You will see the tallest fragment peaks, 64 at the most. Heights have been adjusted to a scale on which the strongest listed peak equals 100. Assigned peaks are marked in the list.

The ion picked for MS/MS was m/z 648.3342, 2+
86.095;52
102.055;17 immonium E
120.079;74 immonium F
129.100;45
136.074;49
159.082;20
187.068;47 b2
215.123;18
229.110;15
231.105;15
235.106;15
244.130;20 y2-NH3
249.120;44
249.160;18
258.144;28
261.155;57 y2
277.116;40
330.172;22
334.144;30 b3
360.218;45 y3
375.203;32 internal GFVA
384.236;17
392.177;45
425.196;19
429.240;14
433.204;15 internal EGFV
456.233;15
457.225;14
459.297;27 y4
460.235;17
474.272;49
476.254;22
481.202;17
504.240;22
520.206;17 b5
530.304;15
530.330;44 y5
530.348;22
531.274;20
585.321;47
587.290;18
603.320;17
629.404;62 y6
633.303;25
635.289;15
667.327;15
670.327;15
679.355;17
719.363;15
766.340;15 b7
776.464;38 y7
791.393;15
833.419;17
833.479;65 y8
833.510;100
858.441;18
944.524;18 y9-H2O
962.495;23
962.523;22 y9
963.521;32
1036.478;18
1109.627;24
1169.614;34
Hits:
1. GEFEGFVAVVNK (confidence 0.99)
PTMs: none
Elemental formula: C60H90N14O18
Theoretical neutral mass: 1294.6558 Da
Error: -1.5 ppm
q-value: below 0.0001
Measured neutral mass: 1294.654 Da

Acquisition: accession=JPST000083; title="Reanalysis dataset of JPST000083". The analysed material came from Homo sapiens. Conditions of this sample: strain: 414C2 induced pluripotent stem cell line; material: cells. The proteins underwent trypsin digestion. The measurements were made on TripleTOF 5600.